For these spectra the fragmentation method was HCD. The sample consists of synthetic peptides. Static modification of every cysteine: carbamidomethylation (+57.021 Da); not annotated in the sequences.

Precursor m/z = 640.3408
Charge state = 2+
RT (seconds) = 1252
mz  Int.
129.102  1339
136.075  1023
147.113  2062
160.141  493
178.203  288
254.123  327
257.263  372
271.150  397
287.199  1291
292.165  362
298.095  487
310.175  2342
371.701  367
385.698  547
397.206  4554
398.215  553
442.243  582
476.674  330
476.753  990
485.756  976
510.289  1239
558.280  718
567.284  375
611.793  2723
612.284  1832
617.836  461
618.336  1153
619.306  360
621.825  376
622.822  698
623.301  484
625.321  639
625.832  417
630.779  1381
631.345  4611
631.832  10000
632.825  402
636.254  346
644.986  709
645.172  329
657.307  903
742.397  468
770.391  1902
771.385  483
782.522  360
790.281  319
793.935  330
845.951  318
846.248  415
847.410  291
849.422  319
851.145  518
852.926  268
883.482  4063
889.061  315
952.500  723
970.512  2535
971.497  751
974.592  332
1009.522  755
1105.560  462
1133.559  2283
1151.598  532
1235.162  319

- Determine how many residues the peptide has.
  11 amino acid residues.

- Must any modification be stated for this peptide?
  None to report.

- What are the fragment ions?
  129.102	y1-H2O
136.075	imm(Y)
147.113	y1
254.123	b2-NH3
271.150	b2
292.165	y2-H2O
310.175	y2
385.698	b7++
397.206	y3
442.243	b8++
476.753	b9-H2O++
485.756	b9++
510.289	y4
558.280	b10-H2O++
567.284	b10++
631.345	parent-H2O++
631.832	parent-NH3++
657.307	b6
742.397	a7
770.391	b7
883.482	b8
952.500	b9-H2O
970.512	b9
1009.522	y9
1133.559	b10

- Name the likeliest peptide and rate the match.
  NRSQGNIISYK (firm)

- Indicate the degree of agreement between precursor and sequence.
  -0.8 ppm, based on a calculated m/z of 640.3413.

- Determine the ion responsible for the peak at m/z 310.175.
  m/z: 310.175 | Ion: y2 | Description: the last 2 residues (YK), charge 1+

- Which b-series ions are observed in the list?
  b2, b6, b7, b8, b9 and b10.